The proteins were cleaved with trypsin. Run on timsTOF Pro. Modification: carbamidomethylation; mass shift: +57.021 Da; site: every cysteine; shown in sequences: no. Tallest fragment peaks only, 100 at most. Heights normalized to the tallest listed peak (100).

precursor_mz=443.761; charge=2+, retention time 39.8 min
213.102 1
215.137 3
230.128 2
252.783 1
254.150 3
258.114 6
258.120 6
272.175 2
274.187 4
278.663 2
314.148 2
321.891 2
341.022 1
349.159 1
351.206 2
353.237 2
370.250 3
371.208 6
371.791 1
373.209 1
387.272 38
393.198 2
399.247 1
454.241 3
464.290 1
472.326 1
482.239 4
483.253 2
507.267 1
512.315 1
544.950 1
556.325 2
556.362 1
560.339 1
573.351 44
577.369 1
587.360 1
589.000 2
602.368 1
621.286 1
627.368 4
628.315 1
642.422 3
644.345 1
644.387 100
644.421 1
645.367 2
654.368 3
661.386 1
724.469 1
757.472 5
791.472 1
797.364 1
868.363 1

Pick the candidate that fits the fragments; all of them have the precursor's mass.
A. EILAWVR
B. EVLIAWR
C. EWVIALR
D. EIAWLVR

Best fit: D
Compare the matched b and y ions: 3 for A, 1 for B, 2 for C and 5 for D.

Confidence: firm, 99%
Ion assignments:
  215.137 a2
  274.187 y2
  278.663 y4-NH3^2+
  371.208 internal IAW
  387.272 y3
  482.239 b4-H2O
  556.325 y4-NH3
  573.351 y4
  644.387 y5
  757.472 y6